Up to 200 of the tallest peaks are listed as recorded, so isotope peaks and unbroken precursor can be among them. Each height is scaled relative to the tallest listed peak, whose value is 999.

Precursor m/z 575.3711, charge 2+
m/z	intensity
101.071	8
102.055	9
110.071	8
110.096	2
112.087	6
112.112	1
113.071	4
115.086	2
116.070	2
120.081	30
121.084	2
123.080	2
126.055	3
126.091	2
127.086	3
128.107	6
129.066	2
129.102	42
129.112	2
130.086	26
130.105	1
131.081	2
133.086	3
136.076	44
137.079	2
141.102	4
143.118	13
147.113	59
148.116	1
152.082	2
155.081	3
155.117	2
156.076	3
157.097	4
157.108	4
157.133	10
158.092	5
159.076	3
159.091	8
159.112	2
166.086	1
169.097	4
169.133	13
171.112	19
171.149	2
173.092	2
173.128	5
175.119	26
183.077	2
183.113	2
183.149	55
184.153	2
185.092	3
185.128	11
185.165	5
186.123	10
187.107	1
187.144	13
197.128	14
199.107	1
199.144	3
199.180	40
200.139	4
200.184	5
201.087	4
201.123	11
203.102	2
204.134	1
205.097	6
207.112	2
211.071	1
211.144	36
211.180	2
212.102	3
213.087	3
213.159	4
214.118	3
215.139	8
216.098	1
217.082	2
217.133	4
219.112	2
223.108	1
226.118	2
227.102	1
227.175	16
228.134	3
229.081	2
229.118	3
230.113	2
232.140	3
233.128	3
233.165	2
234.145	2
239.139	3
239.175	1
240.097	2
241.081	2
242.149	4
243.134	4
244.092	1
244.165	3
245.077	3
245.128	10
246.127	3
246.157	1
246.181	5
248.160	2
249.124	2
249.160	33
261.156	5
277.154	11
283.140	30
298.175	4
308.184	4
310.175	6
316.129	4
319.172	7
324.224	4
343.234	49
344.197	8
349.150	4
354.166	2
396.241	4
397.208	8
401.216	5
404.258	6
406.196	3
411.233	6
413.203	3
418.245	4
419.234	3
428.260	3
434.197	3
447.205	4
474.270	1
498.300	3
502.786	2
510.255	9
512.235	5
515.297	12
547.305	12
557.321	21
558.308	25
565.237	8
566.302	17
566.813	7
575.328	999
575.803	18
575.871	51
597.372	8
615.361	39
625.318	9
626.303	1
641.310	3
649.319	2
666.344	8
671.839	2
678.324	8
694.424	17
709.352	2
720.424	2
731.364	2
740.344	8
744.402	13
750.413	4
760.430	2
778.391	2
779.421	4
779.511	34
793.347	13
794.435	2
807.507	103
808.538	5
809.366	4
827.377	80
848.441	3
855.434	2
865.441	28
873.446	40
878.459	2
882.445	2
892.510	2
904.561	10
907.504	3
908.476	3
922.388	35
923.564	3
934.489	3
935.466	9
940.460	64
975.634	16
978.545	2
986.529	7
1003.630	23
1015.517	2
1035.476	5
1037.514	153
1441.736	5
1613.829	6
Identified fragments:
y1: 147.113
y2: 246.181
y3: 343.234
y7: 808.538
y8: 923.564
b2: 227.175
b4: 498.300
b5: 597.372
b6: 694.424
b7: 807.507
b7^2: 404.258
b8: 904.561
b9: 1003.630
y1-H2O: 129.102
y1-NH3: 130.086
a2: 199.180
a7: 779.511
a9: 975.634
Imm-R-NH3: 112.087
Imm-R: 129.112
y1-H2O 13C: 130.105
y1 13C: 148.116
a2 13C: 200.184
Best match: LLDRVPIPVK
Match probability: 0.99
Modified residues: none
Monoisotopic mass: 1148.7281 Da
Error: -0.4 ppm
Bonds covered: 8 of 9

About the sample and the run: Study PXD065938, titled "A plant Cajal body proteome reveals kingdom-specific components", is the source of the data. The sample was prepared from Nicotiana benthamiana. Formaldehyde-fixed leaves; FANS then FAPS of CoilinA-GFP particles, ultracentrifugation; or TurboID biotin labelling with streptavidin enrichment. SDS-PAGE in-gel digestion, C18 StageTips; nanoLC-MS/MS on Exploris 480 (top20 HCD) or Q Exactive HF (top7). Sample details: material: leaf nuclear fractions and isolated Cajal bodies; extract: fluorescence-activated sorted nuclei and particles, crosslink reversed; method: label-free, Orbitrap Exploris 480, top20 HCD; pooled peak list. Protein digestion was performed with trypsin. The software merged each recognised isotope cluster into one peak at charge 1.